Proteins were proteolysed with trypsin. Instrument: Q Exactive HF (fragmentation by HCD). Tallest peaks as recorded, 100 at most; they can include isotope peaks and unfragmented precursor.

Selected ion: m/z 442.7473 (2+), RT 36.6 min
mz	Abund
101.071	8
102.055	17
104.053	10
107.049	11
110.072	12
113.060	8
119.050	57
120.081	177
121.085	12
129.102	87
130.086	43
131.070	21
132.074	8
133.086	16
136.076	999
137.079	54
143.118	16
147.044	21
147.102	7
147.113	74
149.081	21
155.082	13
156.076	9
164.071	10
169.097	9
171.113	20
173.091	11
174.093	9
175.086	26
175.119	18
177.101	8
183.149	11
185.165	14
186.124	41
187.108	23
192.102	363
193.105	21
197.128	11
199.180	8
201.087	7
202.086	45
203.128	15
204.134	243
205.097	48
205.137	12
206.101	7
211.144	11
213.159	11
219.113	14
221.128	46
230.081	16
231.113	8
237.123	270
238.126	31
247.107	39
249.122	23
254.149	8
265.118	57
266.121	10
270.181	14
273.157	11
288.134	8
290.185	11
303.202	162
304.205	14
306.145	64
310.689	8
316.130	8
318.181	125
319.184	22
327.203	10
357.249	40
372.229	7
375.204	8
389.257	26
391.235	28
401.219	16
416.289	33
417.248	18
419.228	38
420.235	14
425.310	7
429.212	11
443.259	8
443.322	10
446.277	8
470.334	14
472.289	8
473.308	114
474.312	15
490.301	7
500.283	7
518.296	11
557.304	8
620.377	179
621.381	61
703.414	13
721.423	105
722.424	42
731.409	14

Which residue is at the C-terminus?
Residue: lysine (K).

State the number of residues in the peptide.
8 residues long.

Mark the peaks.
y1 +K	147.11
y2 +G	204.13
y3 +V	303.20
y4 +L	416.29
y5 +G	473.31
y6 +F	620.38
y6(2+)	310.69
y7 +T	721.42
b2 +YT	265.12
y1-18	129.10
y1-17	130.09
y2-18	186.12
y2-17	187.11
y7-18	703.41
b2-18	247.11
a2	237.12
int GL-28	143.12
int GL	171.11
int FG-28	177.10
int LV-28	185.17
int FG	205.10
int LV	213.16
int TF-28	221.13
int TF-18	231.11
int TF	249.12
int GLV	270.18
int TFG-18	288.13
int TFG	306.15
int FGL	318.18
int GLVG	327.20
int FGLV	417.25
int TFGL	419.23
imm(F)	120.08
imm(Y)	136.08
imm(F) 13C	121.09
imm(Y) 13C	137.08
y2 13C	205.14
int FG 13C	206.10
a2 13C	238.13
b2 13C	266.12
y3 13C	304.21
int FGL 13C	319.18
int TFGL 13C	420.24
y5 13C	474.31
y6 13C	621.38
y7 13C	722.42

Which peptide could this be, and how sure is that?
YTFGLVGK
Confidence in the match: 99%
Alternative assignments: nothing close

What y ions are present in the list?
y1, y2, y3, y4, y5, y6 and y7.